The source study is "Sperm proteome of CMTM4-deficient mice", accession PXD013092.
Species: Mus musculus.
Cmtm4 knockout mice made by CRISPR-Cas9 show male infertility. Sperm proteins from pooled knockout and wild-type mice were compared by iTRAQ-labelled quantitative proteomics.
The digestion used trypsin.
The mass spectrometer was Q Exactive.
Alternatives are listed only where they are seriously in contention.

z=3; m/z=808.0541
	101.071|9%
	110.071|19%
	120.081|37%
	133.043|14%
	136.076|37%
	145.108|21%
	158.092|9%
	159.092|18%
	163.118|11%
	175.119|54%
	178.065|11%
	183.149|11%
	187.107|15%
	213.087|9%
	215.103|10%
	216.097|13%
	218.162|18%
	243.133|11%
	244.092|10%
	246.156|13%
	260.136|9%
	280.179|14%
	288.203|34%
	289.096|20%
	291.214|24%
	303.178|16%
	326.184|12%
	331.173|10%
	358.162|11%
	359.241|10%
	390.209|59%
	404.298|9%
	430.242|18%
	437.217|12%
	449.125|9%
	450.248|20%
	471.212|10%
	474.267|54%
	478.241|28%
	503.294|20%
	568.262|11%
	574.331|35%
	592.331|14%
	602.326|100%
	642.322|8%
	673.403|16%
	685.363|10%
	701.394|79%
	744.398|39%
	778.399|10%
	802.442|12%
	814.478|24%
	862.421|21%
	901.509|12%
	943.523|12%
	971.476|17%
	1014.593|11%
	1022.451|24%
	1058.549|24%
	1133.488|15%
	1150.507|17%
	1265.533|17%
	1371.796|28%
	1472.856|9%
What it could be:
- [+144.1021]-TLDQVLEDVDQC[+57.0215]C[+57.0215]QALSQR (99%)
PTMs: an iTRAQ 4-plex tag on the N-terminus, carbamidomethylation on C12 and carbamidomethylation on C13 | Intensity explained: 60% | Cleavages seen: 17 of 18 | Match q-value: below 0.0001 | Protein's organism: Mus musculus
Peak labels: imm(Q) = 101.07; imm(C(cam)) = 133.04; cleaved tag = 145.11; y1-17 = 158.09; y1 = 175.12; internal DV-28 = 187.11; internal DV = 215.10; internal SQ = 216.10; a1 = 218.16; internal LE = 243.13; internal DQ = 244.09; b1 = 246.16; internal QC[+57.0215] = 289.10; y2 = 303.18; internal LED = 358.16; b2 = 359.24; y3 = 390.21; internal QC[+57.0215]C[+57.0215] = 449.13; b3 = 474.27; y4 = 503.29; y5 = 574.33; b4 = 602.33; a5 = 673.40; y6-17 = 685.36; b5 = 701.39; b6 = 814.48; y7 = 862.42; b7 = 943.52; y8 = 1022.45; b8 = 1058.55; y9-17 = 1133.49; y9 = 1150.51; y10 = 1265.53